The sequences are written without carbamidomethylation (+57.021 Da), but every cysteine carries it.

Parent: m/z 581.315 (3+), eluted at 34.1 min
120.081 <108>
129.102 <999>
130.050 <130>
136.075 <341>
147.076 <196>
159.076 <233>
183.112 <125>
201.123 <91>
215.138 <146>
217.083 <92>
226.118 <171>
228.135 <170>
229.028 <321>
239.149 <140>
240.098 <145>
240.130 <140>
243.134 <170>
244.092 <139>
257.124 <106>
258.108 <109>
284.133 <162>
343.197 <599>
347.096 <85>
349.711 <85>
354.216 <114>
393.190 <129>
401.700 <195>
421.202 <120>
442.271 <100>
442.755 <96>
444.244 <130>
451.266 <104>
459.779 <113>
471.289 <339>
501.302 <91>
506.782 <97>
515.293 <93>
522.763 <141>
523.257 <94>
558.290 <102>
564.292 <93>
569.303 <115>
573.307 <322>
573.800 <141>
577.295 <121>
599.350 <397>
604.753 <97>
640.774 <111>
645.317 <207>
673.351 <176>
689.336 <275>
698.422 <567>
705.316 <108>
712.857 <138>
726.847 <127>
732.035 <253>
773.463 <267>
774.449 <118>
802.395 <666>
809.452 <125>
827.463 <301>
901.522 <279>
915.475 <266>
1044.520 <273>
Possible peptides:
#1 KKAESEELEVQKPQV (secure, 99%)
Mods: none; Monoisotopic mass: 1740.9258 Da; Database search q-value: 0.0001; From protein: SRC kinase signaling inhibitor 1 (SRCIN1, Q9C0H9); Protein positions: 1039-1053; Taxon: Homo sapiens
Fragment annotation: 129.102 = b2++ | 215.138 = int EL-CO | 217.083 = int ES | 226.118 = int PQ | 228.135 = y2-H2O | 243.134 = int EL | 343.197 = y3 | 349.711 = y6++ | 354.216 = int QKP | 393.190 = b7-NH3++ | 401.700 = b7++ | 471.289 = y4 | 522.763 = b9++ | 599.350 = y5 | 673.351 = b6 | 698.422 = y6 | 802.395 = b7 | 809.452 = y7-H2O | 827.463 = y7 | 915.475 = b8 | 1044.520 = b9

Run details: Derived from Homo sapiens. Sample details: material: frontal cortex; clinical group: Alzheimer's disease. The proteins were cleaved with Lys-N. For these measurements the instrument was Orbitrap Eclipse and fragmentation was done by HCD.